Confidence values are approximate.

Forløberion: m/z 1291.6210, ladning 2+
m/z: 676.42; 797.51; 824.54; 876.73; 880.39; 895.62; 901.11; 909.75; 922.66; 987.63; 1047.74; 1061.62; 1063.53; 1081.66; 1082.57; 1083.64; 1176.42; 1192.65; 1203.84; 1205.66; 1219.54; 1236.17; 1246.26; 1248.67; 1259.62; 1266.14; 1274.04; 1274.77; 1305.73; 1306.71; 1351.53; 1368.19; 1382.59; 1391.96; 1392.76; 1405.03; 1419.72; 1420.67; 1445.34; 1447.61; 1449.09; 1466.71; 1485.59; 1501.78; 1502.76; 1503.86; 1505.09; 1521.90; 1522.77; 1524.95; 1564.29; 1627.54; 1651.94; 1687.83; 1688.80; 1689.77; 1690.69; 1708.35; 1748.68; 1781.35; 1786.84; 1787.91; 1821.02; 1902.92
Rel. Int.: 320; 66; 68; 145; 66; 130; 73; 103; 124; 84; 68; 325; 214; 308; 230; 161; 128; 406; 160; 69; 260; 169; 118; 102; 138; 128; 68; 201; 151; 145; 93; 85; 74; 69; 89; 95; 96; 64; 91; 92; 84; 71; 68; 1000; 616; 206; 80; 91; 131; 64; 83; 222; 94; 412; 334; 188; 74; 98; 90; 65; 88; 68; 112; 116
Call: EKEFFDVWPVLMGEAQPYSGPR, strong
Mods: none; Elemental formula: C120H172N28O34S; Theoretical neutral mass: 2581.2311 Da; Mass error: -1.4 ppm; Intensity explained: 49%; Bond coverage: 6 of 21; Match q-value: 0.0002; Protein: Phosphodiesterase (Pde6b, A6KPF9); Position in protein: 283-304; Measured neutral mass: 2581.227 Da; Order not fixed by the main ion series: E1-V7, P9-V10, G13-Q16, P17-R22
Peak identities: y6 = 676.42, y10 = 1061.62, y11 = 1192.65, y12 = 1305.73, y14 = 1501.78, y15 = 1687.83, b7 = 895.62, b8 = 1081.66, b12 = 1521.90, y9-NH3 = 987.63, b8-H2O = 1063.53, b10-H2O = 1259.62, b8 isotope = 1082.57, y12 isotope = 1306.71, y14 isotope = 1502.76, y15 isotope = 1688.80

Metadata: The sample analysed here came from Rattus norvegicus. Experimental condition: strain: Brown Norway; material: retina. The peptides result from digestion with trypsin. The instrument was LTQ Orbitrap Velos. MS2 resolution: low (0.5 m/z tolerance).